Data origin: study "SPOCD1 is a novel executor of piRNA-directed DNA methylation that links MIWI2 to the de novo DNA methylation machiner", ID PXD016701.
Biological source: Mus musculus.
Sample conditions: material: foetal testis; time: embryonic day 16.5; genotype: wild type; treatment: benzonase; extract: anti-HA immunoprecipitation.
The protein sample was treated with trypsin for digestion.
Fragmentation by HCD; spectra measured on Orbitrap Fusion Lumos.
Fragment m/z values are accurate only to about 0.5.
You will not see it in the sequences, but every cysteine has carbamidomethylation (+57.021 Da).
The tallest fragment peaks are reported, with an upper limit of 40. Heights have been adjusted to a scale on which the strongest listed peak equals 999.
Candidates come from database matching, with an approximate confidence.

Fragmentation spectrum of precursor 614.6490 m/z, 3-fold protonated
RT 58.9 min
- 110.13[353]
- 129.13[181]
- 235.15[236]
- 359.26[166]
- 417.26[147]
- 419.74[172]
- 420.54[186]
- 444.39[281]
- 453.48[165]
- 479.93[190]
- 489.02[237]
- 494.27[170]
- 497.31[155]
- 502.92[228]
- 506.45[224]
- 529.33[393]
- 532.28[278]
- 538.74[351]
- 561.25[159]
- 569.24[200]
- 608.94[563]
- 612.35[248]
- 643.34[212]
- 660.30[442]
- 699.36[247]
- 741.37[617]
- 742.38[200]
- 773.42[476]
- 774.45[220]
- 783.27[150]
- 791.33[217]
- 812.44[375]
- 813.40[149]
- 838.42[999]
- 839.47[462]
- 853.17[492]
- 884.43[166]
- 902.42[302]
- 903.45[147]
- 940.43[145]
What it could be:
  RLVQDEAQELQDAQAK | 99%
Molecular formula: C76H128N24O29; Calculated monoisotopic mass: 1840.9279 Da; Cleavages seen: 9 of 15; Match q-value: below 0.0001; Source protein: Melanoma-associated antigen B4 (Mageb4, A2A9R3); Protein positions: 16-31; Taxon: Mus musculus; Observed mass: 1840.925 Da
Identified fragments:
a1 or y1-H2O 129.13
y4 417.26
b4 497.31
y5 532.28
precursor-H2O^3 608.94
b5 612.35
y6-NH3 643.34
y6 660.30
b6 741.37
b6+i 742.38
y7 773.42
y7+i 774.45
b7 812.44
b7+i 813.40
y8-H2O 884.43
y8 902.42
y8+i 903.45
b8 940.43